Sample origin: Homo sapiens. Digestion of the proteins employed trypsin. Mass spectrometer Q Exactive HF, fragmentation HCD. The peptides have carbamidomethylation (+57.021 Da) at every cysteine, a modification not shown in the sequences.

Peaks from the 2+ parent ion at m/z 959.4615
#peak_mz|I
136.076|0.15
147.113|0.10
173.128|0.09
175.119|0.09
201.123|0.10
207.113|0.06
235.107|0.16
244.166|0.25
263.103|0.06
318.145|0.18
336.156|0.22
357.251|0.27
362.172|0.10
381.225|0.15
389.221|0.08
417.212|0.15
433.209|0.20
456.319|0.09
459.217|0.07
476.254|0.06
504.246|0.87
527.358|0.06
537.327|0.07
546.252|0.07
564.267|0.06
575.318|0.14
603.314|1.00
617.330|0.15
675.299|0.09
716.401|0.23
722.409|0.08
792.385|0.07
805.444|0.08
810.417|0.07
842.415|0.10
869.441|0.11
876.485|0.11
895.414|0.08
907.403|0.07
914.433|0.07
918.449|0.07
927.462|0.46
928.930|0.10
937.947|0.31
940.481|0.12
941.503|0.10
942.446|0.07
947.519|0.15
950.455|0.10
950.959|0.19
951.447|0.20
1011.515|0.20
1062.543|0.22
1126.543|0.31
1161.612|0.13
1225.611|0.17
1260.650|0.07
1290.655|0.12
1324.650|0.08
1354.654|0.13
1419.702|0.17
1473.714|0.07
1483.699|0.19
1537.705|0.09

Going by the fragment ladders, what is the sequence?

Precursor record: m/z 959.4615 | charge 2+ | neutral mass 1916.908 Da.

The y ions, taken from the C-terminus, build up from water plus a proton (19.018):
y1 147.113: +128.095 = K
y3 381.225: +234.112 = a gap (could be A + Y, or F + S, or H + P, in either order)
y4 537.327: +156.102 = R
y6 722.409: +185.082 = a gap (could be A + N, or G + Q, in either order)
y7 869.441: +147.032 = M(+15.99)
y8 940.481: +71.040 = A
y9 1011.515: +71.034 = A
y10 1126.543: +115.028 = D
y11 1225.611: +99.068 = V
y12 1354.654: +129.043 = E
y13 1483.699: +129.045 = E
Between the last y ion and the whole peptide (MH+): 434.22 = a gap, not read here

b series from the N-terminal end, starting value H+ (1.007):
b2 235.107: +234.100 = a gap (could be A + Y, or F + S, or H + P, in either order)
b3 336.156: +101.049 = T
b5 564.267: +228.111 = a gap (could be D + L/I, or E + V, or M + P, in either order)
b7 792.385: +228.118 = a gap (could be D + L/I, or E + V, in either order)
b8 907.403: +115.018 = D
b 1537.705: +630.302 = a gap, not read here
(MH+ - H2O) less the final b ion: 362.20 = a gap, not read here

Joining the ladders at b 336.156 and y 1483.699: 99.07 = V

Result: <234.100>TVEEVDAAM(+15.99)<185.082>R<234.112>K, incomplete where a mass is shown.

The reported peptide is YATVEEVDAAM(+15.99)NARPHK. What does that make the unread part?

234.100 = YA (calculated 234.100)
185.082 = NA (calculated 185.080)
234.112 = PH (calculated 234.112)
Its calculated mass is 1916.905 Da, and the precursor gives 1916.908.

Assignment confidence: 99%
Assignments: immonium Y = 136.076, y(1) = 147.113, a(2) = 207.113, b(2) = 235.107, b(3)-H2O = 318.145, b(3) = 336.156, y(3) = 381.225, b(4)-H2O = 417.212, y(4) = 537.327, b(5)-H2O = 546.252, b(5) = 564.267, b(6)-H2O = 675.299, y(6) = 722.409, b(7) = 792.385, y(7)-CH4SO = 805.444, y(15)-CH4SO(2+) = 810.417, y(15)(2+) = 842.415, y(7) = 869.441, y(8)-CH4SO = 876.485, b(8) = 907.403, p-CH4SO(2+) = 927.462, y(8) = 940.481, y(9)-CH4SO = 947.519, p-H2O(2+) = 950.455, p-H2O(2+) isotope = 950.959, y(9) = 1011.515, y(10)-CH4SO = 1062.543, y(10) = 1126.543, y(11)-CH4SO = 1161.612, y(11) = 1225.611, y(12)-CH4SO = 1290.655, y(12) = 1354.654, y(13)-CH4SO = 1419.702, y(13) = 1483.699, b(14) = 1537.705